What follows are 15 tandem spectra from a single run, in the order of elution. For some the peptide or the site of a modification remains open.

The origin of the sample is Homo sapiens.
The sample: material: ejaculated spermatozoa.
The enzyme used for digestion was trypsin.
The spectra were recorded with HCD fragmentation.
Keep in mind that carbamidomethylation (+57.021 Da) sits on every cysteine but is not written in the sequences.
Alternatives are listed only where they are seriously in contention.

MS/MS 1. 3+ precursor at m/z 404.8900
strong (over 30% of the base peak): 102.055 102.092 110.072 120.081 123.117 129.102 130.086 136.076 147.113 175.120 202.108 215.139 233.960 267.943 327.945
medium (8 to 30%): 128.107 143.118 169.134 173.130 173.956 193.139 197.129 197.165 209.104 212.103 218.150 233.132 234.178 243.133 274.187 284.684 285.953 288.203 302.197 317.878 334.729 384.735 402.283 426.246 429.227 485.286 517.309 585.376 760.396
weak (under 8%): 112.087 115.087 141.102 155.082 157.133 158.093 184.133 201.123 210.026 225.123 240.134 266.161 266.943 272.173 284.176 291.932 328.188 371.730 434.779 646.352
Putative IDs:
1. [Acetyl]-SLIPNEDVRK | high
Intensity explained: 30%
Bond coverage: 7 of 9
Observed mass: 1211.648 Da
Residues the ladder does not order: S1-L2, V8-R9
Fragment matches: y1 147.11, y3 402.28, y4 517.31, y5 646.35, y6 760.40, y7^2+ 429.23, b2 243.13, y1-18 129.10, y1-17 130.09, b2-18 225.12, a1 102.06, a2 215.14, imm R-17 112.09

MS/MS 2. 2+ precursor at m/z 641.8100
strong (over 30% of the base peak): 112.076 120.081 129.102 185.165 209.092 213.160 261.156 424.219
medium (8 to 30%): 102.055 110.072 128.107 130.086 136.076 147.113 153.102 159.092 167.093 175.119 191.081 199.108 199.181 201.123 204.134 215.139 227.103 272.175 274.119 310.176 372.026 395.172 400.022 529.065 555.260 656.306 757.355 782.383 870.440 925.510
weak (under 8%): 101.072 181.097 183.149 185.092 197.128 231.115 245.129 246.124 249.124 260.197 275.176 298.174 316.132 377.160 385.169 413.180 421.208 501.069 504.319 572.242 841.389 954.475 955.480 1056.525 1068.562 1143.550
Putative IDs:
1. [Acetyl]-PSWITTMYGGK | high
Intensity explained: 54%
Bond coverage: 10 of 10
Observed mass: 1281.605 Da
Residues the ladder does not order: none
Fragment matches: y1 147.11, y2 204.13, y3 261.16, y4 424.22, y5 555.26, y6 656.31, y7 757.36, y8 870.44, y9 1056.53, y10 1143.55, b2 227.10, b3 413.18, y1-18 129.10, y1-17 130.09, b2-18 209.09, b3-18 395.17, b7-18 841.39, a1 112.08, a2 199.11, internal IT-18 197.13, internal IT 215.14, internal SW-28 246.12, internal SW 274.12, imm Y 136.08, imm W 159.09

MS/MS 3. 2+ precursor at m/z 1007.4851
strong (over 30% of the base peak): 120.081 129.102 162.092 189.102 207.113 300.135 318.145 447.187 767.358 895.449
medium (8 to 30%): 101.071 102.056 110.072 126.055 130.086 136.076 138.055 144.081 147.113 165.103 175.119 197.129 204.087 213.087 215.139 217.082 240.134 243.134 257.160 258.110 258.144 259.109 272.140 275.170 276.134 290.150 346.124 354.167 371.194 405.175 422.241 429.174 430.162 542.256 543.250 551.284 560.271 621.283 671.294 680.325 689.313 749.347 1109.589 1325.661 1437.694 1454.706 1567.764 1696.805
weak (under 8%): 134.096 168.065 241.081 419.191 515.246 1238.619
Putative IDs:
1. [Acetyl]-FQELESETLKSEEFQK | high
Intensity explained: 77%
Bond coverage: 13 of 15
Observed mass: 2012.956 Da
Residues the ladder does not order: F1-Q2, T8-L9
Fragment matches: y1 147.11, y2 275.17, y3 422.24, y4 551.28, y5 680.33, y6 767.36, y7 895.45, y9 1109.59, y10 1238.62, y11 1325.66, y12 1454.71, y13 1567.76, y14 1696.81, b2 318.15, b3 447.19, b4 560.27, b5 689.31, y1-18 129.10, y1-17 130.09, y2-18 257.16, y2-17 258.14, y6-18 749.35, y12-17 1437.69, b2-18 300.14, b3-18 429.17, b3-17 430.16, b4-18 542.26, b4-17 543.25, b5-18 671.29, a1 162.09, a2 290.15, a3 419.19, internal TL-18 197.13, internal TL 215.14, internal ES 217.08, internal EL 243.13, internal QE 258.11, internal FQ 276.13, internal ESE 346.12, internal QEL 371.19, internal EFQ 405.18, imm Q 101.07, imm E 102.06, imm F 120.08

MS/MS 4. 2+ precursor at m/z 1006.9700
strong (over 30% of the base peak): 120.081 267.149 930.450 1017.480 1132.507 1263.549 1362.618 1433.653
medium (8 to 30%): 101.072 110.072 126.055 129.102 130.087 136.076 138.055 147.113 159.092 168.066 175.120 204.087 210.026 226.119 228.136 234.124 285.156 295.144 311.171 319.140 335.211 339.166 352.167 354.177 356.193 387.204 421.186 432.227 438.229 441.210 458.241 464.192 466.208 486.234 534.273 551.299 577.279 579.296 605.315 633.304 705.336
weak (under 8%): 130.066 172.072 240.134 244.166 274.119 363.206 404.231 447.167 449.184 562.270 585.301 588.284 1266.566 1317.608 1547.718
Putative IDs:
1. FFGNLAVMDSPQQICER isolated at M+1 | fairly high
Intensity explained: 64%
Bond coverage: 13 of 16
Observed mass: 2011.925 Da (M+1 peak)
Residues the ladder does not order: P11-Q12, C15-E16
Fragment matches: y1 175.12, y3 464.19, y4 577.28, y5 705.34, y7 930.45, y8 1017.48, y9 1132.51, y10 1263.55, y11 1362.62, y12 1433.65, b2 295.14, b3 352.17, b4 466.21, b5 579.30, y3-17 447.17, b4-17 449.18, b5-17 562.27, b6-17 633.30, a2 267.15, a5 551.30, internal GN 172.07, internal PQ 226.12, internal NL 228.14, internal GNL 285.16, internal FGN 319.14, internal PQQ 354.18, internal GNLA 356.19, internal FGNL 432.23, internal SPQQ 441.21, imm Q 101.07, imm F 120.08

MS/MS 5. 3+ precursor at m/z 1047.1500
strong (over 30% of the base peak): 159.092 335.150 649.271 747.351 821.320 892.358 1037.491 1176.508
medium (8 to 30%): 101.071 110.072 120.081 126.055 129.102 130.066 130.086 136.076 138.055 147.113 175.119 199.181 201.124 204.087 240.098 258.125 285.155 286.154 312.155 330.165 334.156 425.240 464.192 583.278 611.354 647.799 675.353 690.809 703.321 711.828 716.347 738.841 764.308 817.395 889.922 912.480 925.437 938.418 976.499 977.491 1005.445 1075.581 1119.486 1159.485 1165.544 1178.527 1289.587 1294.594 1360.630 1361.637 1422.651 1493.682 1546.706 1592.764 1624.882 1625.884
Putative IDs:
1. LLNSEHEDVQEQAVWALGNIAGDNAECR isolated at M+1 | fairly high
Intensity explained: 68%
Bond coverage: 18 of 27
Observed mass: 3138.428 Da (M+1 peak)
Residues the ladder does not order: L1-D8, G22-D23, N24-A25
Fragment matches: y1 175.12, y2 335.15, y3 464.19, y5 649.27, y7 821.32, y8 892.36, y9 1005.45, y10 1119.49, y11 1176.51, y12 1289.59, y13 1360.63, y14 1546.71, b8 938.42, b9 1037.49, b10 1165.54, b10^2+ 583.28, b11 1294.59, b11^2+ 647.80, b12 1422.65, b12^2+ 711.83, b13 1493.68, b13^2+ 747.35, b14 1592.76, b15^2+ 889.92, b16^2+ 925.44, y11-17 1159.49, b12-17^2+ 703.32, b13-17^2+ 738.84, a2 199.18, internal WA 258.13, internal LGN 285.16, internal VW 286.15, imm Q 101.07, imm H 110.07, imm W 159.09, y13 iso1 1361.64

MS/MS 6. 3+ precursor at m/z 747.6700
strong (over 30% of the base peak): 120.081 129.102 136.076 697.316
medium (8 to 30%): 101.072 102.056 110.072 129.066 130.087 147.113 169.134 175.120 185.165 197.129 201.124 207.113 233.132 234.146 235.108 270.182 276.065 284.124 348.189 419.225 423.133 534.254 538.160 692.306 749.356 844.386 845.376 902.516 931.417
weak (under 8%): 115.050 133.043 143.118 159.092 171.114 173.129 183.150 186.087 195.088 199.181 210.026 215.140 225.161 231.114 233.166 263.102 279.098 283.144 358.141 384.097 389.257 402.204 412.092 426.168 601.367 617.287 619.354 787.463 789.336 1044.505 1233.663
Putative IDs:
1. IGVFCDFDGGQLSFYDANSK isolated at M+1 | fairly high
Intensity explained: 68%
Bond coverage: 12 of 19
Observed mass: 2239.988 Da (M+1 peak)
Residues the ladder does not order: I1-G2, F4-D6, F7-Q11
Fragment matches: y1 147.11, y2 234.15, y3 348.19, y4 419.23, y5 534.25, y6 697.32, y7 844.39, y8 931.42, y9 1044.51, b2 171.11, b3 270.18, b6 692.31, y1-18 129.10, y1-17 130.09, y4-17 402.20, a2 143.12, internal GG 115.05, internal LS-28 173.13, internal GQ 186.09, internal LS 201.12, internal SF-28 207.11, internal SF 235.11, internal DF 263.10, internal CD 276.07, internal YD 279.10, internal FCD 423.13, internal FYD 426.17, internal CDFD 538.16, imm Q 101.07, imm F 120.08, imm C(cam) 133.04, imm Y 136.08

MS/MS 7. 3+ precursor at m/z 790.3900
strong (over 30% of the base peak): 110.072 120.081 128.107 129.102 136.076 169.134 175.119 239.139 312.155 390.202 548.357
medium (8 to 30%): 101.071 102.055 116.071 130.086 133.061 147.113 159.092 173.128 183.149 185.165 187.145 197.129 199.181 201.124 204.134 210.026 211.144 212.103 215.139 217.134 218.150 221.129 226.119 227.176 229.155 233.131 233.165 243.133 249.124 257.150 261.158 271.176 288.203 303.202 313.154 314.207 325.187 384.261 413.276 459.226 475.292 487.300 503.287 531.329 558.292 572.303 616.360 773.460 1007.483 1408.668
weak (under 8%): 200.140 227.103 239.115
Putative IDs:
1. [Acetyl]-ITFPVDFVTGDKFDENAQVGK | fairly high
Intensity explained: 41%
Bond coverage: 6 of 20
Observed mass: 2368.148 Da
Residues the ladder does not order: I1-T2, F3-V8, T9-K12, F13-Q18
Fragment matches: y1 147.11, y2 204.13, y3 303.20, y9 1007.48, y13 1408.67, b2 257.15, y1-18 129.10, y1-17 130.09, b2-18 239.14, a1 128.11, a2 229.16, internal PVD 312.16, internal FPVD 459.23, internal PVDFV 558.29, imm Q 101.07, imm E 102.06, imm F 120.08

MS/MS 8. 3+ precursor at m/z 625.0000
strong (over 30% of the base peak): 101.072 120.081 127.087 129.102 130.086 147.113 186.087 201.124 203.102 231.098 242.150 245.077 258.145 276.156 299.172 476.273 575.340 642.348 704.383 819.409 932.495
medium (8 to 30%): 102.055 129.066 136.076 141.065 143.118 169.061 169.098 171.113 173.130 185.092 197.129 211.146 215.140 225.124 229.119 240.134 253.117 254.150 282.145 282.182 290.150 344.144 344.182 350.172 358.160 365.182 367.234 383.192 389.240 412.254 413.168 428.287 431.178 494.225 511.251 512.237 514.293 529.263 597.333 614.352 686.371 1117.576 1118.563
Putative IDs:
1. TELQGLIGQ[Deamidated]LDEVSLEK | medium
2. TELQGLIGQLDEVSLEK isolated at M+1 | very low
Observed mass: 1871.978 Da
Fragment matches under the best match: y1 147.11, y2 276.16, y3 389.24, y4 476.27, y5 575.34, y6 704.38, y7 819.41, y8 932.50, y10 1118.56, b2 231.10, b3 344.18, b5 529.26, b6 642.35, y1-18 129.10, y1-17 130.09, y2-18 258.15, y6-18 686.37, b5-18 511.25, b5-17 512.24, a2 203.10, a6 614.35, internal GL-28 143.12, internal GL 171.11, internal SL-28 173.13, internal QG 186.09, internal SL 201.12, internal LD 229.12, internal LQ 242.15, internal DE 245.08, internal LQG 299.17, internal DEV 344.14, internal Q[Deamidated]LD 358.16, internal LQGL 412.25, internal DEVS 431.18, imm Q 101.07, imm E 102.06

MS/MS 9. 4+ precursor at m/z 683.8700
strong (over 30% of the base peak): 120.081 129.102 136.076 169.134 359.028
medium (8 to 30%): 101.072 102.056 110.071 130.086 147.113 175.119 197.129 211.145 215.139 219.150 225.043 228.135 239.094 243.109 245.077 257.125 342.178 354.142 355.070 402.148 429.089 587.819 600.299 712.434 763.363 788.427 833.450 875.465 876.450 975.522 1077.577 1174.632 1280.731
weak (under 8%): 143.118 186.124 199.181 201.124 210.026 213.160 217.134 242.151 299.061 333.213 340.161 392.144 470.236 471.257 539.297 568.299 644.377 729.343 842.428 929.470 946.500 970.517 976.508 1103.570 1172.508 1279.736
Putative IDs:
1. KDQVEYLVQQNVIPPFCNLLSVK isolated at M+1 | fairly high
Intensity explained: 50%
Bond coverage: 11 of 22
Observed mass: 2731.451 Da (M+1 peak)
Residues the ladder does not order: K1-V4, Q10-I13, P15-F16, C17-L20, S21-V22
Fragment matches: y1 147.11, y3 333.21, y7 833.45, y9 1077.58, y9^2+ 539.30, y10 1174.63, y10^2+ 587.82, b4 471.26, b5 600.30, b6 763.36, b7 876.45, b8 975.52, b9 1103.57, y1-18 129.10, y1-17 130.09, y4-17^2+ 215.14, internal QNV 342.18, internal VQQN 470.24, internal PPFCNL 729.34, imm Q 101.07, imm E 102.06, imm F 120.08, imm Y 136.08

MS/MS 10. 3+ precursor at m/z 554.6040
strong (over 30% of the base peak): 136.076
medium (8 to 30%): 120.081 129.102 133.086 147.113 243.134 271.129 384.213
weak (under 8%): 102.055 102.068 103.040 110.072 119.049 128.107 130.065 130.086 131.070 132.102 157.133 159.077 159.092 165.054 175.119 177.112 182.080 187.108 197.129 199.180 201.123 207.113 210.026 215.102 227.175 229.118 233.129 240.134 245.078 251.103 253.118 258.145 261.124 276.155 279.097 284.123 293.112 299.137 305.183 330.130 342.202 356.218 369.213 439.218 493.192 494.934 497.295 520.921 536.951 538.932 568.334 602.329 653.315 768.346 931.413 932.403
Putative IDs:
1. [Acetyl]-DLLIAYYDVDYEK | high
Intensity explained: 73%
Bond coverage: 10 of 12
Observed mass: 1660.790 Da
Residues the ladder does not order: D1-L2, V9-D10
Fragment matches: y1 147.11, y2 276.16, y3 439.22, y5 653.32, y6 768.35, y7 931.41, b2 271.13, b3 384.21, b4 497.30, b5 568.33, y1-18 129.10, y1-17 130.09, y2-18 258.15, b2-18 253.12, a2 243.13, a3 356.22, internal DV-28 187.11, internal LL-28 199.18, internal DV 215.10, internal LL 227.18, internal YD-28 251.10, internal YD 279.10, internal YE 293.11, internal DVD 330.13, internal YDVD 493.19, imm E 102.06, imm Y 136.08

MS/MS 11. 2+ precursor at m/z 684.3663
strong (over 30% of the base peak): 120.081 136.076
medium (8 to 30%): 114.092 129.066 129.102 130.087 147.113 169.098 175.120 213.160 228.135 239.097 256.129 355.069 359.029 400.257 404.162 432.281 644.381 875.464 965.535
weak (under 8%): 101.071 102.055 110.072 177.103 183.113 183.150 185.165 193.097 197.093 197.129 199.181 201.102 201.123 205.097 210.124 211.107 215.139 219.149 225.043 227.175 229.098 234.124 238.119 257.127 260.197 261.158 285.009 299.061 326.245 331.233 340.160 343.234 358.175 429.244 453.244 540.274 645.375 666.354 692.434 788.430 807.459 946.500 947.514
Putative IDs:
1. [Acetyl]-VNFGTDFLTAIK | high
Intensity explained: 43%
Bond coverage: 8 of 11
Observed mass: 1366.718 Da
Residues the ladder does not order: V1-N2, G4-T5, F7-L8
Fragment matches: y1 147.11, y2 260.20, y3 331.23, y4 432.28, y6 692.43, y7 807.46, y9 965.54, b2 256.13, y1-18 129.10, y1-17 130.09, y9-18 947.51, b2-18 238.12, a1 114.09, a2 228.14, imm F 120.08

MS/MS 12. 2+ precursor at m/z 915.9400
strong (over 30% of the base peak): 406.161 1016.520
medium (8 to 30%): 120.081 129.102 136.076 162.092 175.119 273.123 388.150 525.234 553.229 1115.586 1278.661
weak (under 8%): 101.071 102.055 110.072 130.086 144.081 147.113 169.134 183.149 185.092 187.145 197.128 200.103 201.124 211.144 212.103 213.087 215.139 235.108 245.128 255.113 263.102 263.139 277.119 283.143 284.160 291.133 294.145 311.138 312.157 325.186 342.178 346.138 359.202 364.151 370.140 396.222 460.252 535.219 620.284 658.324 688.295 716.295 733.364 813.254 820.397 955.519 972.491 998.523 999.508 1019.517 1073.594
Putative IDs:
1. [Acetyl]-FTDFYVPVSLCTPSR | high
Intensity explained: 78%
Bond coverage: 11 of 14
Observed mass: 1829.865 Da
Residues the ladder does not order: F1-T2, P7-V8, P13-S14
Fragment matches: y1 175.12, y3 359.20, y4 460.25, y5 620.28, y6 733.36, y7 820.40, y9 1016.52, y10 1115.59, y11 1278.66, b2 291.13, b3 406.16, b4 553.23, b5 716.30, y2-17 245.13, y3-17 342.18, y9-18 998.52, y9-17 999.51, b2-18 273.12, b3-18 388.15, b4-18 535.22, a1 162.09, a2 263.14, a4 525.23, a5 688.30, internal VP-28 169.13, internal PS 185.09, internal VP 197.13, internal SL 201.12, internal DF-28 235.11, internal DF 263.10, internal FY-28 283.14, internal PVS 284.16, internal FY 311.14, internal TDF-18 346.14, internal TDF 364.15, internal PVSLCT 658.32, imm F 120.08, imm Y 136.08

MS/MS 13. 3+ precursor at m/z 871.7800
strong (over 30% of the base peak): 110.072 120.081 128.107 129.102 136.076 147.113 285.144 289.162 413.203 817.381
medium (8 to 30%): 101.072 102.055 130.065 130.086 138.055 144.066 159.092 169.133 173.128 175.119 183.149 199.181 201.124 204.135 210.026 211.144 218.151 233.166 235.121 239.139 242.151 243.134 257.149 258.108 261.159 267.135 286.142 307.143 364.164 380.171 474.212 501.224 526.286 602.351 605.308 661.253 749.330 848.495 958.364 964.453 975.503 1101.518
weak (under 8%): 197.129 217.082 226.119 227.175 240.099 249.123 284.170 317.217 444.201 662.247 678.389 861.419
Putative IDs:
1. [Acetyl]-LEQLILSDTGISSLHFPDAGIGCK | fairly high
Intensity explained: 59%
Bond coverage: 10 of 23
Observed mass: 2612.318 Da
Residues the ladder does not order: L1-E2, I5-L14, P17-D18, A19-I21
Fragment matches: y1 147.11, y2 307.14, y3 364.16, y6 605.31, y8 817.38, y9 964.45, y10 1101.52, b2 285.14, b3 413.20, b4 526.29, y1-18 129.10, y1-17 130.09, y9-17^2+ 474.21, b2-18 267.14, a1 128.11, a2 257.15, internal LS-28 173.13, internal LI-28 199.18, internal LS 201.12, internal DT 217.08, internal LI 227.18, internal EQ-18 240.10, internal QL 242.15, internal EQ 258.11, imm Q 101.07, imm E 102.06, imm H 110.07, imm F 120.08

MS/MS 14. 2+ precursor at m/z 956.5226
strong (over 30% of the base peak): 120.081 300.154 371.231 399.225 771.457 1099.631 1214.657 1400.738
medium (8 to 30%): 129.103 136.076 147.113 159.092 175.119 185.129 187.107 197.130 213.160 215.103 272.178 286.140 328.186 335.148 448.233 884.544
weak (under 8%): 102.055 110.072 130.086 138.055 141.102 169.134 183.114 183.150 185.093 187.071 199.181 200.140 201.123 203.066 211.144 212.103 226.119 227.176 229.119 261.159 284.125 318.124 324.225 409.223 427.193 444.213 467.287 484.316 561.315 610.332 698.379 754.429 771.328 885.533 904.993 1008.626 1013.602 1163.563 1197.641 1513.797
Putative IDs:
1. LADVLWN[Deamidated]SQIPLLICR | high
Intensity explained: 74%
Bond coverage: 12 of 15
Observed mass: 1911.031 Da
Residues the ladder does not order: L1-A2, S8-Q9, P11-L12
Fragment matches: y1 175.12, y2 335.15, y3 448.23, y4 561.32, y6 771.46, y7 884.54, y9 1099.63, y10 1214.66, y11 1400.74, y12 1513.80, b2 185.13, b3 300.15, b4 399.23, b6 698.38, y2-17 318.12, y6-17 754.43, y10-17 1197.64, a4 371.23, internal IP-28 183.15, internal AD 187.07, internal DV-28 187.11, internal LL-28 199.18, internal N[Deamidated]S 203.07, internal IP 211.14, internal VL 213.16, internal DV 215.10, internal LL 227.18, internal ADV 286.14, internal DVL 328.19, imm W 159.09

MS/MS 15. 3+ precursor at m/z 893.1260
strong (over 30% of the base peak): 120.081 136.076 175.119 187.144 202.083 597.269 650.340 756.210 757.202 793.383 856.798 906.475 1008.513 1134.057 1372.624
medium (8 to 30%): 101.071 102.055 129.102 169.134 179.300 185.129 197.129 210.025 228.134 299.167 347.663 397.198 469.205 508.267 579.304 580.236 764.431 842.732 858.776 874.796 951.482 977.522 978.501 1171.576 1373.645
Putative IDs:
1. TIPGAENQPVIAIGGSYGGMLAAWFR isolated at M+1 | fairly high
Intensity explained: 59%
Bond coverage: 8 of 25
Observed mass: 2676.356 Da (M+1 peak)
Residues the ladder does not order: T1-I13, G14-S16, G19-L21, W24-F25
Fragment matches: y1 175.12, y3 508.27, y4 579.30, y5 650.34, y8 951.48, y9 1008.51, y10 1171.58, y13 1372.62, b2-18 197.13, b8-18 793.38, a2 187.14, internal IA 185.13, internal GGS 202.08, internal IGG 228.13, internal ENQP 469.21, imm Q 101.07, imm E 102.06, imm F 120.08, imm Y 136.08